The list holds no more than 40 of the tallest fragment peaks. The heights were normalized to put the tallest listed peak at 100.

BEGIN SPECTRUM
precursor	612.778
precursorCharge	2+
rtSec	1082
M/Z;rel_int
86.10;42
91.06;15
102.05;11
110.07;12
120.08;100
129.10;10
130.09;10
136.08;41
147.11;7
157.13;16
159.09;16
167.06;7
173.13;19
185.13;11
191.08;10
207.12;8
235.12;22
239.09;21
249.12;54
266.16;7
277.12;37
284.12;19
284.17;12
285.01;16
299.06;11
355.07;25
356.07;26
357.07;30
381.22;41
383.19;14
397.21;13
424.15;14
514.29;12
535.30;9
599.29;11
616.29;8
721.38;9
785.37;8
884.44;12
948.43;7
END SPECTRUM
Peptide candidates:
1. FEYWAM(ox)PHK, 0.99
Mods: oxidation on M6; Elemental formula: C59H77N13O14S; Theoretical neutral mass: 1223.5434 Da; Intensity explained: 56%
What each peak is: {"immonium E": 102.05, "immonium H": 110.07, "immonium F": 120.08, "y1-H2O": 129.10, "y1-NH3": 130.09, "immonium Y": 136.08, "y1": 147.11, "immonium W": 159.09, "internal-PH-CO": 207.12, "internal-PH": 235.12, "a2": 249.12, "y2-H2O": 266.16, "b2": 277.12, "y2": 284.17, "y3": 381.22, "y5-CH4SO": 535.30, "y5": 599.29, "y6-CH4SO": 721.38, "y6": 785.37, "y7": 948.43}

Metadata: The protease used was trypsin. Fragmentation = HCD.